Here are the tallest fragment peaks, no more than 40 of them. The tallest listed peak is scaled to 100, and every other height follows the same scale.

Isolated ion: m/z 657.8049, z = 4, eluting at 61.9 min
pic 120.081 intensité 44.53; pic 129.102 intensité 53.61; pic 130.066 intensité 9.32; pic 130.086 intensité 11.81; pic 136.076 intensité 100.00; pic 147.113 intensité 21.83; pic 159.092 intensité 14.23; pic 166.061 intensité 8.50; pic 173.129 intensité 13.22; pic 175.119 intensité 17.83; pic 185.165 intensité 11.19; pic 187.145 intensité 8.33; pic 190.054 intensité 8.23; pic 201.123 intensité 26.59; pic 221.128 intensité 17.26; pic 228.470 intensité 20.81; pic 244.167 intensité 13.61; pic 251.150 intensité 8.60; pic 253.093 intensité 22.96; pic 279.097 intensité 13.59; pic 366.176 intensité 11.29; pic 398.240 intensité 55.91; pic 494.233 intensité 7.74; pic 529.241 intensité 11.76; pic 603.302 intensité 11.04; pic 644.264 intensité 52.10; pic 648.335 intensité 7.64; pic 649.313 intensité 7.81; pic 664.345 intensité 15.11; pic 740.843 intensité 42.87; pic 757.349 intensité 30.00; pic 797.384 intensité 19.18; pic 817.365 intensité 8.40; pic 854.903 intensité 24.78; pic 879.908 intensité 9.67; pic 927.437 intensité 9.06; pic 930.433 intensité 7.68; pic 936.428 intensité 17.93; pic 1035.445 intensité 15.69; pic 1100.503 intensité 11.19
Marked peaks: 147.113 is y1, 244.167 is y2, 398.240 is y4, 664.345 is y6, 740.843 is y13 2+, 494.233 is y13 3+, 797.384 is y14 2+, 854.903 is y15 2+, 936.428 is y16 2+, 253.093 is b2, 366.176 is b3, 529.241 is b4, 644.264 is b5, 757.349 is b6, 1035.445 is b8, 129.102 is y1-H2O, 130.086 is y1-NH3, 927.437 is y16-H2O 2+, 279.097 is int YD, 120.081 is imm(F), 136.076 is imm(Y)
Possible identities:
  HDLYDIYDLPDRGFEDHEPGPK 0.99
Bond coverage: 12 of 21
From protein: Zinc finger CCCH domain-containing protein 10 (ZC3H10, Q96K80)
Measured neutral mass: 2627.190 Da
Stretches of unproven order: H1-D2, P10-D16, H17-E18, P19-G20

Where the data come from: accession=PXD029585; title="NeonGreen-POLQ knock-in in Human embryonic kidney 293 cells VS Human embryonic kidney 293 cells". The biological source of the sample is Homo sapiens. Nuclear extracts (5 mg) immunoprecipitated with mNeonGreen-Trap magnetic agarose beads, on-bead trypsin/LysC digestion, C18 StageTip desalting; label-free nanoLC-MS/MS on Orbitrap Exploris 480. Proteolytic enzyme: trypsin. Spectra were recorded on Orbitrap Exploris 480 using HCD fragmentation.